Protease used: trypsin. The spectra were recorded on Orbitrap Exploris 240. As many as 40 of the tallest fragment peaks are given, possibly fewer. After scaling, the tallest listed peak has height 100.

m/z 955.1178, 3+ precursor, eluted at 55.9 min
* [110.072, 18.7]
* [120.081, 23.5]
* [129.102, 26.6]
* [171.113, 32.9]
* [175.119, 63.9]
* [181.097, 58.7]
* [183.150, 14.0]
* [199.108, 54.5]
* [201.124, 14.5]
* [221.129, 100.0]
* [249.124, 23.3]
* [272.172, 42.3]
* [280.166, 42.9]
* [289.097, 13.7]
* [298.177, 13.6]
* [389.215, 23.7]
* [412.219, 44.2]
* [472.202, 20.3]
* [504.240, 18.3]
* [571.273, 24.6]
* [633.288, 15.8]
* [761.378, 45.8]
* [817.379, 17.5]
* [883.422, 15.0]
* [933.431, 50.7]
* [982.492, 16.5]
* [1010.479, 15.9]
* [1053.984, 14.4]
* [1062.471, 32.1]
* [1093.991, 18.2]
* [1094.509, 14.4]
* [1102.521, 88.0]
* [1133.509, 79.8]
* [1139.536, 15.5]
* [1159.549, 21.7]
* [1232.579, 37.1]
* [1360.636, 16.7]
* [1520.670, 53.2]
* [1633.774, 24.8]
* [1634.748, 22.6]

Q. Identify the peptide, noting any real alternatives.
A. {"TFPTVNPSTGEVIC(cam)QVAEGDKEDVDR": "very high"}

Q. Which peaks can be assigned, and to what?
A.
221.129: a2
1102.521: y20++
1133.509: y10
175.119: y1
181.097: internal PT-H2O
199.108: internal PT
1520.670: y13
933.431: y8
761.378: y6
412.219: internal PTVN
280.166: internal PTV-H2O
1232.579: y11
171.113: internal VA
1062.471: y9
1633.774: y14
571.273: internal PSTGEV
389.215: y3
120.081: Imm-F
249.124: b2
1159.549: y21++
472.202: internal PSTGE
504.240: y4
1093.991: y20-NH3++
817.379: y14++
1360.636: y12
1010.479: y18++
633.288: y5
201.124: internal TV
1053.984: y19++
289.097: internal C(cam)Q
298.177: internal PTV

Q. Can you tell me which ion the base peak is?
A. The peak at m/z 221.129 comes from a2, that is, the first 2 residues (TF), charge 1+, minus CO.

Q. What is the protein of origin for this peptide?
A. aldehyde dehydrogenase (NAD(+)) (ALDH2, A0A5F9DBD2), residues 57 to 82.

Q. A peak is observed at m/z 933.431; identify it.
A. The identity of the m/z 933.431 peak is y8: the last 8 residues (GDKEDVDR), charge 1+.

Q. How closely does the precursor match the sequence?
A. The calculated m/z comes out at 955.1187, for an error of -0.9 ppm.